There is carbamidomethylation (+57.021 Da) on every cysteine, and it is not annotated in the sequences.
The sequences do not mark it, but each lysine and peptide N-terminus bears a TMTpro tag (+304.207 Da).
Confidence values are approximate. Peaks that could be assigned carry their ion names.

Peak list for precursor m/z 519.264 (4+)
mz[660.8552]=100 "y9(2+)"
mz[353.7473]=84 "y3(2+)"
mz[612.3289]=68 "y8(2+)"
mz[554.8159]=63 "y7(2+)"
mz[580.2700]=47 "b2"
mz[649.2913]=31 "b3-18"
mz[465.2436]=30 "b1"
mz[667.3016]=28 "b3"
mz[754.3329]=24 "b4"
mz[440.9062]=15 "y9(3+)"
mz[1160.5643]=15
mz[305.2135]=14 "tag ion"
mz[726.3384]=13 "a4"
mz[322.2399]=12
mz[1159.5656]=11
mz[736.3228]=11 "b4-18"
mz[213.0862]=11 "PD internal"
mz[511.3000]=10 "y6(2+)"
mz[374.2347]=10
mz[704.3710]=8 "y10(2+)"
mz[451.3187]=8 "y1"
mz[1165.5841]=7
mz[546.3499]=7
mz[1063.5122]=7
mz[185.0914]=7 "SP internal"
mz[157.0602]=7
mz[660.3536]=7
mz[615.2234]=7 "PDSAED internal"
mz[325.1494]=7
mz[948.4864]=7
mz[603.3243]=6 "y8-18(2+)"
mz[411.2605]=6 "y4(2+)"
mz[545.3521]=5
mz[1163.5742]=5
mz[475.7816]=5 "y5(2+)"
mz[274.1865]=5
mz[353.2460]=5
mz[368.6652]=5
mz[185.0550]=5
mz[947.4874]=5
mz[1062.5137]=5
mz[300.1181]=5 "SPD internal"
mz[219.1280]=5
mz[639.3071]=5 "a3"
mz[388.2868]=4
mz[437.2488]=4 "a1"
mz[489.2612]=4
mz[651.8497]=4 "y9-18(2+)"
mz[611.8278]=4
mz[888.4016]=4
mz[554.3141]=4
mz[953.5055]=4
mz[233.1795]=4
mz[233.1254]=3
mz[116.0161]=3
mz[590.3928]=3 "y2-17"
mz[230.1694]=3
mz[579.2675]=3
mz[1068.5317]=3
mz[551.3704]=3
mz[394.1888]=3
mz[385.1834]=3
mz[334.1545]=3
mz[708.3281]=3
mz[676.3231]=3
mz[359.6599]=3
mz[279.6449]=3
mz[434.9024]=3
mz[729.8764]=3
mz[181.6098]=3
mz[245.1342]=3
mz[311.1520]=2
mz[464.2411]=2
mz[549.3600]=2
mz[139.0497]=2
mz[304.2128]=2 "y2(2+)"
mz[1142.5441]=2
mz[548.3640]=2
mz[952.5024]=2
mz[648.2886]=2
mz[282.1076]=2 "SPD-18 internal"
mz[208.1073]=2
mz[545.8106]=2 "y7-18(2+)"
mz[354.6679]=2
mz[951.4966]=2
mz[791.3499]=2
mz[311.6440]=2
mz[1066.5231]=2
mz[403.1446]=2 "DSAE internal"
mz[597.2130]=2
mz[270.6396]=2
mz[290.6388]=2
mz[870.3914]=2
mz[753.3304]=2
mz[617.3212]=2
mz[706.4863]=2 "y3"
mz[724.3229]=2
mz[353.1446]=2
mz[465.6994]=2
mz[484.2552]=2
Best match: CDSSPDSAEDVRK, probability 99%
Chemical formula: C72[13C]14H142N20[15N]4O32S | Calculated monoisotopic mass: 2073.0294 Da | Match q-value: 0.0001 | Observed mass: 2073.027 Da | Order not shown by the fragments: none

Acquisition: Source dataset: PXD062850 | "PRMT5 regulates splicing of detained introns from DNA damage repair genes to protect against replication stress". Species: Homo sapiens. The sample: material: Merkel cell carcinoma cells. Proteins were digested with trypsin. Instrument: Orbitrap Eclipse; fragmentation: HCD.